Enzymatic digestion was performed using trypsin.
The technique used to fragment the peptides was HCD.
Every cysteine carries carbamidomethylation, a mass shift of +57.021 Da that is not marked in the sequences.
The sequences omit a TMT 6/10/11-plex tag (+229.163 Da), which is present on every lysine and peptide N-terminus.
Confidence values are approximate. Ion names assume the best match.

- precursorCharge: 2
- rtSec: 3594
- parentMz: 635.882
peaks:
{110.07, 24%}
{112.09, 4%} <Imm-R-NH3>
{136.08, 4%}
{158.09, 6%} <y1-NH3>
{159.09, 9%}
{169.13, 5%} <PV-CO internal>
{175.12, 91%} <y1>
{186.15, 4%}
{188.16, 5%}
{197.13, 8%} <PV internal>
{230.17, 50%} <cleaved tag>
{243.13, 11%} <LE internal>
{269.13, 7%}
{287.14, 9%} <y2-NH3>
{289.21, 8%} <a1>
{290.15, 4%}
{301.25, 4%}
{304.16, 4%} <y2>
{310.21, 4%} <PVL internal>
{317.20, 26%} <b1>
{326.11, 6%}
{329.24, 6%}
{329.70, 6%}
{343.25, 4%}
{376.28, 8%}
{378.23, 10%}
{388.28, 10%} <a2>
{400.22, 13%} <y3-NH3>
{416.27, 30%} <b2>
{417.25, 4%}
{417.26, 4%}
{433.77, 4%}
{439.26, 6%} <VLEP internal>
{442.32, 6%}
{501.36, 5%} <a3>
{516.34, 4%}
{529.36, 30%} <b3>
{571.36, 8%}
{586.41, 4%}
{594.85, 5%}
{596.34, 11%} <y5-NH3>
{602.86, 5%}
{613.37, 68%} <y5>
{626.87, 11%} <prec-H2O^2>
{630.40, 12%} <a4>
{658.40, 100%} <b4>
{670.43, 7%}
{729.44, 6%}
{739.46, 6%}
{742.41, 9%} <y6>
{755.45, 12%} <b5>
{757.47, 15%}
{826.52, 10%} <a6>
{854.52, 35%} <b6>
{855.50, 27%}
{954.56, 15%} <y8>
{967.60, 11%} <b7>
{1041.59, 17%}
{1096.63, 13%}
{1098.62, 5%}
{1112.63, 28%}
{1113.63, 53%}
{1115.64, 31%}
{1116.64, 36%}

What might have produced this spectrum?
1. SVLEPVLER [very high]

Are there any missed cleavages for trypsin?
Zero.

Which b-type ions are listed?
b1, b2, b3, b4, b5, b6 and b7.

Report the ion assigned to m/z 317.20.
The ion b1 accounts for m/z 317.20: the first residue (S), charge 1+.

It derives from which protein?
Elongin-A (ELOA, Q14241, Homo sapiens), residues 575 to 583; number of other genes with the same peptide: 1.